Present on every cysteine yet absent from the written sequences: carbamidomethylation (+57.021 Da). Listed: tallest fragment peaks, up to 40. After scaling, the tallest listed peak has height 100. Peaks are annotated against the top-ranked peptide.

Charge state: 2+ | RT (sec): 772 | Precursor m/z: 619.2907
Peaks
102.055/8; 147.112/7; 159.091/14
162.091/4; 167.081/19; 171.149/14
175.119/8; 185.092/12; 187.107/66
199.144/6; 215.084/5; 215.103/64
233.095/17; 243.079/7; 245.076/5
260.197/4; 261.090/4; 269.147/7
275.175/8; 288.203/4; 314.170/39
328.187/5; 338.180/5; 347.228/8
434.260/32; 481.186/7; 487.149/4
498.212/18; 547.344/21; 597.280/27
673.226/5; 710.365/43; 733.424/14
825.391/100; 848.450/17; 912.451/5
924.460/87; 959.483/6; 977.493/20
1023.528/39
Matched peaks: 434.260 (y4), 547.344 (y5), 977.493 (y8), 848.450 (y7), 233.095 (a2), 733.424 (y6), 159.091 (imm W), 347.228 (y3), 102.055 (a1), 147.112 (y1), 243.079 (b2-H2O), 959.483 (y8-H2O), 673.226 (b5-H2O), 261.090 (b2), 260.197 (y2), 487.149 (b4-H2O)
Best match: EMEDWISSLK (99%)
Modifications: none
Chemical formula: C54H84N12O19S
Mass error: -2.3 ppm
Backbone bonds with an ion: 8 of 9
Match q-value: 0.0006
Neutral mass: 1236.567 Da

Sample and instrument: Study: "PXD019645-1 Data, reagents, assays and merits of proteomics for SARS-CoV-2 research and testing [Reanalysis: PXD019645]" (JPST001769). The data also served to build spectral libraries for DIA and PRM assays of SARS-CoV-2 proteins. Enzyme used for proteolysis: trypsin. Data acquired on Orbitrap Fusion Lumos.